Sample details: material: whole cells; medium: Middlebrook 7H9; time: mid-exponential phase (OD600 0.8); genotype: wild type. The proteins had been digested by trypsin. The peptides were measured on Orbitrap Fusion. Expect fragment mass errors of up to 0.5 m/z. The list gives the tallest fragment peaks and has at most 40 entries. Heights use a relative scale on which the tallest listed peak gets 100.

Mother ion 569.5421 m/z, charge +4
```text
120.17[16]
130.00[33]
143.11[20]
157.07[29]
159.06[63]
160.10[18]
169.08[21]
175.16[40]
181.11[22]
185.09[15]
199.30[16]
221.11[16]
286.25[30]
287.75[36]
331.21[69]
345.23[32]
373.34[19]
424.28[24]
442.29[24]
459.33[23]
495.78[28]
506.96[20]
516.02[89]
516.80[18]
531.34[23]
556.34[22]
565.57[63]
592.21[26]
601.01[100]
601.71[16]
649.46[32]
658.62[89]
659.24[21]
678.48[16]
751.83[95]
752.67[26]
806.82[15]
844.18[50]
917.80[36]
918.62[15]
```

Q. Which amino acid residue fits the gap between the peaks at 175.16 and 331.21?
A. With a residue mass of 156.10, arginine (R) matches the gap of 156.05.

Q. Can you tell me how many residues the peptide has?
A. Residues: 20.

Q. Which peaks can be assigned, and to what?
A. imm(F) at 120.17; b2 or y1-H2O at 157.07; imm(W) at 159.06; y1 at 175.16; y4^2+ at 287.75; y2 at 331.21; y5^2+ at 345.23; b5-H2O at 424.28; b5 at 442.29; y7^2+ at 459.33; y8^2+ at 516.02; y4-H2O at 556.34; y10^2+ at 601.01; y11^2+ at 658.62; y12^2+ at 751.83; y14^2+ at 844.18; y15^2+ at 917.80

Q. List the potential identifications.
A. VGSPTFGQWDAVLLDDKDRR
Match probability: 99%

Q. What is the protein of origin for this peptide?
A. dTDP-4-dehydrorhamnose 3,5-epimerase (rmlC, A0QSK5), residues 90 to 109.

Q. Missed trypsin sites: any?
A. 2 skipped, after K17 and R19.

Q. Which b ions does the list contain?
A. b5.